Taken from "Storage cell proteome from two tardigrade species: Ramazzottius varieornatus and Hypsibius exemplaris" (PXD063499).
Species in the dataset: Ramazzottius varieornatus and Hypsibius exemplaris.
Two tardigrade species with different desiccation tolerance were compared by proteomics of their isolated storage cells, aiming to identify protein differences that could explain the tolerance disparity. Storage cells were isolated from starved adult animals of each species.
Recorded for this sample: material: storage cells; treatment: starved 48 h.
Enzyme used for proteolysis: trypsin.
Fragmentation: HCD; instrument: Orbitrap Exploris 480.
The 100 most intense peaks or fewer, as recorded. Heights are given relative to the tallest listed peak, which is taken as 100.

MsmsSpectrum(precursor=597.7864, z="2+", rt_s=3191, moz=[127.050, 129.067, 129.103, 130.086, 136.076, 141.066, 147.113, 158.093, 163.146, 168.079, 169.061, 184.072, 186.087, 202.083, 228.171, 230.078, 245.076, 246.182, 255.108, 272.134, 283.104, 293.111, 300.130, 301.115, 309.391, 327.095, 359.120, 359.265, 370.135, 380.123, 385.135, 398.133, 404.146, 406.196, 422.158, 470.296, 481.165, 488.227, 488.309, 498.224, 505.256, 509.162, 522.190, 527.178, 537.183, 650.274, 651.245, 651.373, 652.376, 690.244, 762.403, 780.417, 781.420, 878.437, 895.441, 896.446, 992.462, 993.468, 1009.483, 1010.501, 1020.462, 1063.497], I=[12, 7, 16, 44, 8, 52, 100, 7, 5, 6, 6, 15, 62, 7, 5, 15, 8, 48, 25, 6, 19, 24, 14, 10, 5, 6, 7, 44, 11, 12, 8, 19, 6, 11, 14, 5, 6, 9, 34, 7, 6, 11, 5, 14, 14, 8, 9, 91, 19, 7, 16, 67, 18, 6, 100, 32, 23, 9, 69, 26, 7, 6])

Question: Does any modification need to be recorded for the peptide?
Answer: The answer is no.

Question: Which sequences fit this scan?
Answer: GGANDEYELVK
Certainty: secure, 99%
Alternative assignments: none

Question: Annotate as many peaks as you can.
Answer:
147.113: y1
895.441: y7
651.373: y5
1009.483: y8
780.417: y6
186.087: b3
246.182: y2
359.265: y3
130.086: y1-17
488.309: y4
896.446: y7 M+1
293.111: int. EY
992.462: y8-17
652.376: y5 M+1
283.104: b4-17
398.133: b5-17
781.420: y6 M+1
762.403: y6-18
129.103: y1-18
230.078: int. ND
527.178: b6-17
422.158: int. EYE
537.183: int. DEYE
300.130: b4
406.196: int. YEL
301.115: int. AND
993.468: y8-17 M+1
245.076: int. DE
136.076: imm Y
359.120: int. NDE
129.067: int. GA
202.083: int. ND-28
158.093: a3
272.134: a4
168.079: b3-18
404.146: int. EYE-18
1063.497: y9-17
470.296: y4-18
228.171: y2-18

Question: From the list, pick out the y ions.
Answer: y1, y2, y3, y4, y5, y6, y7 and y8.